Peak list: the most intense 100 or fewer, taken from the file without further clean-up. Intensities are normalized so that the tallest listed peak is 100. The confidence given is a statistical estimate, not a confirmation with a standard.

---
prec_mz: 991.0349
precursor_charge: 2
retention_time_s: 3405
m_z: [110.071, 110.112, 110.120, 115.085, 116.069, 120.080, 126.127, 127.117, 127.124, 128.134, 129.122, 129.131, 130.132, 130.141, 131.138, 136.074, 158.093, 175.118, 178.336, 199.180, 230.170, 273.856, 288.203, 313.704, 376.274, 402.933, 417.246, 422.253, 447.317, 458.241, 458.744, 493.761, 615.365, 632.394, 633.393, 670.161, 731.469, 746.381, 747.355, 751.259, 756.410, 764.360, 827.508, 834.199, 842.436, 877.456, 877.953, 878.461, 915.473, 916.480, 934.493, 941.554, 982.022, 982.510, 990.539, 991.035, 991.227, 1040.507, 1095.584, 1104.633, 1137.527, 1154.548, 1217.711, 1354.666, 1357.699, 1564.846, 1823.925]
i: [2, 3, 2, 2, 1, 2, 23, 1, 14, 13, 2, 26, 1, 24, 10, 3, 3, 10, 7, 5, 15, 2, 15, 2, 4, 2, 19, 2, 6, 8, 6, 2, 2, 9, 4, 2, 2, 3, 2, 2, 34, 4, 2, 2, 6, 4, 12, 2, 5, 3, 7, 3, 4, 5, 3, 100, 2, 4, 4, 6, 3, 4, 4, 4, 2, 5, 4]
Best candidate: ILAGDK(tmt)NYITMDELR
Posterior probability: 0.99
Molecular formula: C84[13C]4H146N21[15N]O27S | Explained intensity: 78% | Bond coverage: 11 of 14 | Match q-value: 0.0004 | Protein match: Alpha-actinin-1 (ACTN1, P12814) | Residues: 835-849 | Species: Homo sapiens | Measured neutral mass: 1980.055 Da
Fragment annotation:
p^2 991.035
y10^2 756.410
reporter 129.131
reporter 130.141
reporter 126.127
y3 417.246
tag ion 230.170
y2 288.203
reporter 127.124
reporter 128.134
y13^2 877.953
y1 175.118
reporter 131.138
y14^2 934.493
y12^2 842.436
b8 1104.633
b12 1564.846
p-NH3^2 982.510
a2 199.180
p-H2O^2 982.022
y9 1154.548
b9 1217.711
y7 877.456
y8 1040.507
y6 764.360
b7 941.554
y1-NH3 158.093
y9-NH3 1137.527
Imm-Y 136.074
b6 827.508
y13^2 M+1 878.461
reporter 130.132

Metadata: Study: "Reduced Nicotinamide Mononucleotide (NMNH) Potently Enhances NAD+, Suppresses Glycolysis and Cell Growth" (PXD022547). The origin of the sample is Homo sapiens. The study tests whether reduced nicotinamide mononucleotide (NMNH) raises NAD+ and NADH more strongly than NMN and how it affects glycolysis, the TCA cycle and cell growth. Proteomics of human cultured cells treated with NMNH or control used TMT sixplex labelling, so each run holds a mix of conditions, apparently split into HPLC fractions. The proteins had been digested by trypsin. Which instrument and fragmentation? Orbitrap Fusion Lumos and HCD.